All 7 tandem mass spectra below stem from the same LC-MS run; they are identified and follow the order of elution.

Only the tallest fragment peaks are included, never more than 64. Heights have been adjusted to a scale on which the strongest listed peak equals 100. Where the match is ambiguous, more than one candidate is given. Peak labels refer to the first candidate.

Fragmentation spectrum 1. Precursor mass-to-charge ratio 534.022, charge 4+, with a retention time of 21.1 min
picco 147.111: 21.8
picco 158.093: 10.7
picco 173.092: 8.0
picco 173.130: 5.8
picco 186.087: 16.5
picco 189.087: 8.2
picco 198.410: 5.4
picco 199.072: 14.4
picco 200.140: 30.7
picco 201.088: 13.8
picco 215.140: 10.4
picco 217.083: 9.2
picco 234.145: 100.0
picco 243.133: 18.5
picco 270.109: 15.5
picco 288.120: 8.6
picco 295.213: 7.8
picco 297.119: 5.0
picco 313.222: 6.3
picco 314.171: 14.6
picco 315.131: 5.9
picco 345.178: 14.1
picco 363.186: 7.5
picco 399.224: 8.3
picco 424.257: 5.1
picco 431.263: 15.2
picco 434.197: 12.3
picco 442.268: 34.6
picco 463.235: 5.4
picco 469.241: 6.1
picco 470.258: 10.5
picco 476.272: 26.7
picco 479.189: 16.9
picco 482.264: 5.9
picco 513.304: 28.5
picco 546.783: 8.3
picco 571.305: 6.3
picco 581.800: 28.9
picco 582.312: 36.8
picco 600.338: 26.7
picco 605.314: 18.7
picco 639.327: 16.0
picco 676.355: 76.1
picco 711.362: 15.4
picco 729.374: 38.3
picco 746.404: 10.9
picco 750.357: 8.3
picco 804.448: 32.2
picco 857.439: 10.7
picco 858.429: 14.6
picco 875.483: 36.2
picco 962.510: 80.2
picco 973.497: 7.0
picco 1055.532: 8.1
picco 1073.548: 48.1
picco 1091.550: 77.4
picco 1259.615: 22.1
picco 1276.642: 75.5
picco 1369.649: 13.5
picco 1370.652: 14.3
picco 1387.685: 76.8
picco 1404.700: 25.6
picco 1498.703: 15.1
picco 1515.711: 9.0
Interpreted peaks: y1 147.111; y2 234.145; y3 363.186; y4 476.272; y5 605.314; y6 676.355; y7 804.448; y8 875.483; y9 962.510; y10 1091.550; y11++ 581.800; y12 1276.642; y13 1404.700; b2 200.140; b3 313.222; b4 442.268; b5 513.304; b6 600.338; b7 729.374; b8 857.439; y3-H2O 345.178; y3-H2O++ 173.092; y10-H2O 1073.548; y12-NH3 1259.615; y13-NH3 1387.685; y14-H2O 1515.711; b3-H2O 295.213; b4-H2O 424.257; b7-H2O 711.362; internal NA-CO 158.093; internal NA 186.087; internal SE-CO 189.087; internal SE-H2O 199.072; internal EA 201.088; internal LE-CO 215.140; internal SE 217.083; internal LE 243.133; internal EAS-H2O 270.109; internal EAS 288.120; internal NAE-H2O 297.119; internal LEA 314.171; internal NAE 315.131
Top hit: AKLEASEQNAESAKAELESK [0.99]

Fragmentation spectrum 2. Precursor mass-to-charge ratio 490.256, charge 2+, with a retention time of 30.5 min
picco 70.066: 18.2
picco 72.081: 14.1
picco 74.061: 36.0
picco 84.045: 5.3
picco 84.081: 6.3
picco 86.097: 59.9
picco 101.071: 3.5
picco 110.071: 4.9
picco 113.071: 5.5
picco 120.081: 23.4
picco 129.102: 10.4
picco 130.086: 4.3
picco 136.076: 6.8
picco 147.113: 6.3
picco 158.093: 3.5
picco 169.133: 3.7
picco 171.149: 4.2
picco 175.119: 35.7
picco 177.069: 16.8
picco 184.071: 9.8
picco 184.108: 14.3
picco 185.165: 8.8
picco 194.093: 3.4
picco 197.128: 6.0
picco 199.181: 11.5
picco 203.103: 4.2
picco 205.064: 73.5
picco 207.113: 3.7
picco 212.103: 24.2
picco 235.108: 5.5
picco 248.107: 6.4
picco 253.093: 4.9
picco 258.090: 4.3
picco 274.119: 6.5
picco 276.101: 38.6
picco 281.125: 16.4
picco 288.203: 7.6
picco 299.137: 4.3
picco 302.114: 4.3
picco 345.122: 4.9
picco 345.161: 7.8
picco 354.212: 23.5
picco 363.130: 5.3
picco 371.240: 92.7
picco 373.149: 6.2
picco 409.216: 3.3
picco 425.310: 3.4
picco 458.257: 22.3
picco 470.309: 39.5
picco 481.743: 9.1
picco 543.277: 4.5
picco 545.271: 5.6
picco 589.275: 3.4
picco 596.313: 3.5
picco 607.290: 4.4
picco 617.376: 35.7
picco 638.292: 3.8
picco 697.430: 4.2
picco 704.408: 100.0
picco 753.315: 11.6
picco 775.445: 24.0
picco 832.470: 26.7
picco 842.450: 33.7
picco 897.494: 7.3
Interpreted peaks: y1 175.119; y3 371.240; y4 470.309; y5 617.376; y6 704.408; y7 775.445; y8 832.470; b2 205.064; b3 276.101; b4 363.130; y1-NH3 158.093; y3-NH3 354.212; b3-CH4SO 212.103; b3-H2O 258.090; b4-CH4SO 299.137; b4-H2O 345.122; b6-CH4SO 545.271; a2 177.069; a3 248.107; parent-CH4SO++ 458.257; parent-NH3++ 481.743; internal VP-CO 169.133; internal VP 197.128; internal SF-CO 207.113; internal SF 235.108; immonium P 70.066; immonium V 72.081; immonium F 120.081
Top hit: M[Oxidation]GASFVPVR [0.99]

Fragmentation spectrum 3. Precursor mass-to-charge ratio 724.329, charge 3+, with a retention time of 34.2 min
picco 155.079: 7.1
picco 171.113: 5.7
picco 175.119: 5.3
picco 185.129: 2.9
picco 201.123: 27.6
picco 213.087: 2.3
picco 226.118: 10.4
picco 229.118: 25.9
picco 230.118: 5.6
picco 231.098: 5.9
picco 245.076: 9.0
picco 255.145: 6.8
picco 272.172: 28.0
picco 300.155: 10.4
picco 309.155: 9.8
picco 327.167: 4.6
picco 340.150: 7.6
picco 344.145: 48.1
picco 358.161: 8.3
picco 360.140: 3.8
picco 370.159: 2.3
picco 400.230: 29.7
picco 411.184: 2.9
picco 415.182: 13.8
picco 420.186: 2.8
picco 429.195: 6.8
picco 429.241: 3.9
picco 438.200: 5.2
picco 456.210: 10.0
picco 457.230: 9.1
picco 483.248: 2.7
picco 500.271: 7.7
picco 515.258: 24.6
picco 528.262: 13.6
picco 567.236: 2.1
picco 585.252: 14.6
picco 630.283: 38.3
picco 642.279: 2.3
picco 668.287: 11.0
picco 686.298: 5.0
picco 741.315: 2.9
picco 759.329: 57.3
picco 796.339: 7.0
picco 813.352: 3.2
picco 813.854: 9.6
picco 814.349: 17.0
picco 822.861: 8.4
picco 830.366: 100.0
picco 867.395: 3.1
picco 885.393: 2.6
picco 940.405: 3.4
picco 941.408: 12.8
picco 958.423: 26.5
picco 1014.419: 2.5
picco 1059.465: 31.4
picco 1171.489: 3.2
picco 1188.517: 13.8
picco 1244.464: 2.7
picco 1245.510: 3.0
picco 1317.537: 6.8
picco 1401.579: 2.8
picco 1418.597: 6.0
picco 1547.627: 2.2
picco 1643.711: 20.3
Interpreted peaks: y1 175.119; y2 272.172; y3 400.230; y4 515.258; y5 630.283; y6 759.329; y7 830.366; y8 958.423; y9 1059.465; y10 1188.517; y11 1317.537; y12 1418.597; y15 1643.711; b2 229.118; b3 344.145; b4 457.230; b5 528.262; y2-NH3 255.145; y6-H2O 741.315; y8-H2O 940.405; y8-NH3 941.408; y10-NH3 1171.489; y12-NH3 1401.579; y15-NH3++ 813.854; a2 201.123; a5 500.271; internal IA 185.129; internal TE-H2O 213.087; internal QP 226.118; internal TE 231.098; internal ED 245.076; internal DIA 300.155; internal PGAT 327.167; internal EDI-H2O 340.150; internal EDI 358.161; internal TEE 360.140; internal EDIA 429.195; internal PGATE 456.210; internal PGATEE 585.252; y15-NH3++ isotope 814.349
Top hit: VEDIAPGATEETQAEDDQPR [0.99]

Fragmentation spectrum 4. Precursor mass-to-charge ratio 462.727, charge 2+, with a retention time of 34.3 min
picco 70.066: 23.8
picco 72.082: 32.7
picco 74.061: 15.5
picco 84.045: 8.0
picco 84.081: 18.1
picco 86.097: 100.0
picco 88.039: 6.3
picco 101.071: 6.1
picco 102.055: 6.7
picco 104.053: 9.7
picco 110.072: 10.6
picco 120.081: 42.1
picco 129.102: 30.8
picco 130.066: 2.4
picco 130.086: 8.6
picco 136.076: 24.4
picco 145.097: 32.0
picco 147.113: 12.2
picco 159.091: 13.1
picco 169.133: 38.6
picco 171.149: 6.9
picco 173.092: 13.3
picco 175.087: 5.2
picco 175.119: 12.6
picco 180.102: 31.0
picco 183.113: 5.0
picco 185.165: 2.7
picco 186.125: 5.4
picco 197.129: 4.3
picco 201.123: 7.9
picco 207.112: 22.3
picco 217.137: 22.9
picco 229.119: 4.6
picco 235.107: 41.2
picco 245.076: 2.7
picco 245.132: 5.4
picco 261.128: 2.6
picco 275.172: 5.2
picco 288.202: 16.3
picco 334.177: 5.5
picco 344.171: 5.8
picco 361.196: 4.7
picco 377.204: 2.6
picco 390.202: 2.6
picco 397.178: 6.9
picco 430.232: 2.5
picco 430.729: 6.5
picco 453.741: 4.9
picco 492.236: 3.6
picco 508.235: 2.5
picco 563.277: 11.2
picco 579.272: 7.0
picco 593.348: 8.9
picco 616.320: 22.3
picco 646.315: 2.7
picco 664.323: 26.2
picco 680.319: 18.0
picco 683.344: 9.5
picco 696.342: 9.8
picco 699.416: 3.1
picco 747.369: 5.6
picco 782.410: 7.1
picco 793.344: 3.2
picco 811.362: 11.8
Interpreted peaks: y1 175.119; y2 361.196; y3 508.235; y4 579.272; y5 680.319; y6 811.362; b2 245.132; y2-NH3 344.171; y5-CH4SO 616.320; y6-H2O 793.344; y6-H2O++ 397.178; a2 217.137; parent-CH4SO++ 430.729; immonium T 74.061; immonium L/I 86.097; immonium M 104.053; immonium W 159.091
Top hit: LMTAM[Oxidation]WR [0.95]; else LM[Oxidation]TAMWR [0.05]

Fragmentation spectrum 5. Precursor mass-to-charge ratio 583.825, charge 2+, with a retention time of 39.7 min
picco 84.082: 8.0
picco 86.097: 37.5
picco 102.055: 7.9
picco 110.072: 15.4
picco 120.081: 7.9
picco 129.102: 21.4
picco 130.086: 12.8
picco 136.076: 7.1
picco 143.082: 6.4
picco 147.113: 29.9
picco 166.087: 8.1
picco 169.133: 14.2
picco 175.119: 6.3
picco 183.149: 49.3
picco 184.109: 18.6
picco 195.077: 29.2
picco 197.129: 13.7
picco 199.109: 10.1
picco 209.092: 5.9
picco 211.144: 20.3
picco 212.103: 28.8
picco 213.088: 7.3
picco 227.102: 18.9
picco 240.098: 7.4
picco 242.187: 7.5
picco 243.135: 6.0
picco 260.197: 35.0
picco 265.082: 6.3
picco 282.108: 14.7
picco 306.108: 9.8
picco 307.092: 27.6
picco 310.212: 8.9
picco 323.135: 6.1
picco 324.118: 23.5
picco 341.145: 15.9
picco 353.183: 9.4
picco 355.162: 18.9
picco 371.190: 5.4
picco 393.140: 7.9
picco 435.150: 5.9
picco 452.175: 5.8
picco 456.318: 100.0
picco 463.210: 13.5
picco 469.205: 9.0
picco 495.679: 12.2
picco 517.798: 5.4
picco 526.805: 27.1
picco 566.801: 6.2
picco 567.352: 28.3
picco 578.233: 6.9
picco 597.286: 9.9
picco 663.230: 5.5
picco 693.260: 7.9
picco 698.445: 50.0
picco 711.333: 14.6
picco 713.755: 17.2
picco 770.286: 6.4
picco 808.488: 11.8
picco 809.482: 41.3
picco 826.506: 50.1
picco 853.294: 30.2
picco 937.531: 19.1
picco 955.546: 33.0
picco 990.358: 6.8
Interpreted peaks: y1 147.113; y2 260.197; y4 456.318; y6 698.445; y7 826.506; y8 955.546; y9++ 526.805; b2 212.103; b3 341.145; b4 469.205; b6 711.333; y1-H2O 129.102; y1-NH3 130.086; y2-H2O 242.187; y5-H2O 567.352; y7-H2O 808.488; y7-NH3 809.482; y8-H2O 937.531; y9-H2O++ 517.798; b2-NH3 195.077; b3-H2O 323.135; b3-NH3 324.118; b4-NH3 452.175; a2 184.109; internal PV-CO 169.133; internal PV 197.129; internal PE-CO 199.109; internal PE-H2O 209.092; internal PE 227.102; internal LE 243.135; internal PVL 310.212; internal EQL-H2O 353.183; internal PEQ 355.162; internal EQL 371.190; internal PEQLE 597.286; immonium K-NH3 84.082; immonium L/I 86.097; immonium E 102.055
Top hit: NPEQLEPVLK [0.99]

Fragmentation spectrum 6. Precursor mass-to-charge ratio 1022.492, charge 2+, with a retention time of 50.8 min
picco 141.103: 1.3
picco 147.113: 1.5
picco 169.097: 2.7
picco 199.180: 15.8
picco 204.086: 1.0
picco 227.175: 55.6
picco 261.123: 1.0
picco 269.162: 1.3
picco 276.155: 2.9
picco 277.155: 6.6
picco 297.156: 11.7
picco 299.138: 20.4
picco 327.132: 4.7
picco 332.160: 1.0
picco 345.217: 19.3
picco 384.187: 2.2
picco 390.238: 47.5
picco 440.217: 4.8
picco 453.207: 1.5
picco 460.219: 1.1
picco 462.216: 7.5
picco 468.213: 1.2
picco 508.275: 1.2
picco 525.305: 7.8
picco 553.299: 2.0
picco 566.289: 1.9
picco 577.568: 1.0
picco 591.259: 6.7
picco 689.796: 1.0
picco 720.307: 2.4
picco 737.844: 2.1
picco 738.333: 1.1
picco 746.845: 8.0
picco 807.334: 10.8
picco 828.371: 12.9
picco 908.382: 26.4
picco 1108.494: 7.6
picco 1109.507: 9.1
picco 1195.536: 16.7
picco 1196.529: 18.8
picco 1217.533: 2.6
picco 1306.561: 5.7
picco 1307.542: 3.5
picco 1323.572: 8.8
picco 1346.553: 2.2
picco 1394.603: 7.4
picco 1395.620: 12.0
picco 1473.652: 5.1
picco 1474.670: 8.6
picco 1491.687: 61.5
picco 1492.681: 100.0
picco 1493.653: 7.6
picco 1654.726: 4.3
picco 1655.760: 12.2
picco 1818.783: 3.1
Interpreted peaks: y1 147.113; y2 276.155; y4 462.216; y5 591.259; y6 720.307; y7 807.334; y8 908.382; y10 1108.494; y11 1195.536; y12 1323.572; y13 1394.603; y14 1491.687; y15 1654.726; b2 227.175; b3 390.238; b4 553.299; y12-NH3 1306.561; y14-H2O 1473.652; y14-NH3 1474.670; a2 199.180; a4 525.305; internal PA-CO 141.103; internal PA 169.097; internal YP 261.123; internal LY 277.155; internal PAQ 297.156; internal YY-CO 299.138; internal YY 327.132; internal YPA 332.160; internal PAQS 384.187; internal LYY 440.217; internal YPAQ 460.219; y10 isotope 1109.507; y11 isotope 1196.529; y14 isotope 1492.681
Top hit: LLYYPAQSSITSEEGEEK [0.99]

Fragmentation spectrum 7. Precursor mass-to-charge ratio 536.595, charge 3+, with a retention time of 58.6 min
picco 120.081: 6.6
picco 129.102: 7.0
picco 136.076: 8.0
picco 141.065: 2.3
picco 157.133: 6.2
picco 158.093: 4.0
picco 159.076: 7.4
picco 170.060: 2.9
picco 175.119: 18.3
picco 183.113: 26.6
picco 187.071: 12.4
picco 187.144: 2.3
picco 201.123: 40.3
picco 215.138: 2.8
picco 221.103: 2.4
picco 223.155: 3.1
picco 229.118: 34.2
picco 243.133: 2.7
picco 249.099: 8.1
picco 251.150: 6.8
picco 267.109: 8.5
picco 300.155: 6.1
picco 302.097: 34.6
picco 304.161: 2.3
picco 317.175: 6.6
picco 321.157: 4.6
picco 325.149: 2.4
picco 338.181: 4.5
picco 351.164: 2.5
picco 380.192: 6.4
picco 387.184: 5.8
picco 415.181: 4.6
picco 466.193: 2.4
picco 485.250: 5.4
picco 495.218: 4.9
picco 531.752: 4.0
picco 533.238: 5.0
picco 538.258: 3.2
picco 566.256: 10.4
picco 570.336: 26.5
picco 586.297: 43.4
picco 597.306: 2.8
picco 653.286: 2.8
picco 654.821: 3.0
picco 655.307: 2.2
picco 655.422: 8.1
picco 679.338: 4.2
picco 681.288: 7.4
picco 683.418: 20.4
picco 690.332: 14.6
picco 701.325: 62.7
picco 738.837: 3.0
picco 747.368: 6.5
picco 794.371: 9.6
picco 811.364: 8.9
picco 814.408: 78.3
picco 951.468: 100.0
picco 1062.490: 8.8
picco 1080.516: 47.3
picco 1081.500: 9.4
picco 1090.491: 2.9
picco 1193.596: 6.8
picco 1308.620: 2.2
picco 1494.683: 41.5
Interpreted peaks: y1 175.119; y2 338.181; y3 485.250; y4 586.297; y5 701.325; y5++ 351.164; y6 814.408; y7 951.468; y8 1080.516; y9 1193.596; y9++ 597.306; y10 1308.620; y11++ 690.332; y12 1494.683; b2 229.118; b3 300.155; b4 415.181; b7 794.371; y1-NH3 158.093; y2-NH3 321.157; y8-H2O 1062.490; y8-H2O++ 531.752; y12-H2O++ 738.837; a2 201.123; a4 387.184; internal DA-CO 159.076; internal DA 187.071; internal IE-CO 215.138; internal HL-CO 223.155; internal IE 243.133; internal EH-H2O 249.099; internal HL 251.150; internal EH 267.109; internal DAD 302.097; internal IEH 380.192; internal DIEH 495.218; immonium F 120.081; immonium Y 136.076
Top hit: LDADIEHLDTFYR [0.99]

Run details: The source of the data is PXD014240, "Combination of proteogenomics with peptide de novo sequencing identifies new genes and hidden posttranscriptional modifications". The sample under study is from Sordaria macrospora. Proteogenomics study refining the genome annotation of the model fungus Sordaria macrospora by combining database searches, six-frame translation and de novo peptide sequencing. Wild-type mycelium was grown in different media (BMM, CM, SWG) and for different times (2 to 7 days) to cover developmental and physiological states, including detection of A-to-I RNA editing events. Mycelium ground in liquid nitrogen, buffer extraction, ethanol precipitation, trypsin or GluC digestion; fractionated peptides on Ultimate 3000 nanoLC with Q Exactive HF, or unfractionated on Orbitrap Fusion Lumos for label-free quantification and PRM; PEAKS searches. Conditions of this sample: strain: R19027 (wild type); genotype: wild type; genome: PRJNA391581; material: mycelium; time: 7 days; medium: BMM liquid medium; method: trypsin digestion, pH 8. The digesting enzyme was trypsin.